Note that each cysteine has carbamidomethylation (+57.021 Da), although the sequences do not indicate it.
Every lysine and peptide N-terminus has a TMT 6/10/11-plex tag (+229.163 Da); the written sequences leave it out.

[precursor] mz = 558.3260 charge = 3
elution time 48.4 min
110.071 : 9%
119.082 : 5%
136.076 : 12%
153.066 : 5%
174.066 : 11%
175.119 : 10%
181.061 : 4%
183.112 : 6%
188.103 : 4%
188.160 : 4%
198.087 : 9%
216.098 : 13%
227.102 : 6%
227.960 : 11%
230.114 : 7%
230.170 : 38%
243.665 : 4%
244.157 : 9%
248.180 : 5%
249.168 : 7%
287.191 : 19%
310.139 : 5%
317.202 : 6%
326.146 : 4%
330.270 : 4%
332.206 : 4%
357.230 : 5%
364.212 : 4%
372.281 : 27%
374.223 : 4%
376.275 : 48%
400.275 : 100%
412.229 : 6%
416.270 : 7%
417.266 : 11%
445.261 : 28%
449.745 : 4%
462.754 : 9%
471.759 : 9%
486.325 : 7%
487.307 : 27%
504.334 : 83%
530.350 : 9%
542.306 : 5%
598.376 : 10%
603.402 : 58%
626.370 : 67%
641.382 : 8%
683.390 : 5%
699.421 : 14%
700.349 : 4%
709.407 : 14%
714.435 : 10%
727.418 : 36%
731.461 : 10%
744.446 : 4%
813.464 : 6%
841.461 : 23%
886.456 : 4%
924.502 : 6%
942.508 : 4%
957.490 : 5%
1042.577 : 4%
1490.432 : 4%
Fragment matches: y1 +K at 376.275 | y2 +Q at 504.334 | y3 +V at 603.402 | y4 +Q at 731.461 | b1 +G at 287.191 | b2 +L at 400.275 | b4 +PE at 626.370 | b5 +T at 727.418 | b6 +N at 841.461 | b7 +T at 942.508 | y2-H2O at 486.325 | y2-NH3 at 487.307 | y2-NH3(2+) at 244.157 | y4-NH3 at 714.435 | b5-H2O at 709.407 | b7-H2O at 924.502 | a2 at 372.281 | a4 at 598.376 | a5 at 699.421 | a6 at 813.464 | internal-TN-CO at 188.103 | internal-TN-H2O at 198.087 | internal-TN at 216.098 | internal-PE at 227.102 | internal-TQ at 230.114 | cleaved tag at 230.170
Possible identities:
1) GLPETNTQVQK - high, 99%
Modifications: only the fixed ones | Mass error: +0.0 ppm | Matched intensity: 72% | Bonds covered: 9 of 10 | Measured neutral mass: 1671.956 Da | Cleavage: one end was not made by the enzyme | Stretches of unproven order: P3-E4

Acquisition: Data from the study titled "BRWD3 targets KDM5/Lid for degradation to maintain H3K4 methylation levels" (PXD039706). This one is from Drosophila melanogaster. Recorded for this sample: material: embryos; time: 18-24 h after egg laying; extract: anti-HA immunoprecipitation; mixed conditions: BRWD3-HA IP and Oregon-R control IP, 3 replicates each. Proteolysis: trypsin. Tandem mass spectra were obtained on Orbitrap Fusion by means of HCD fragmentation.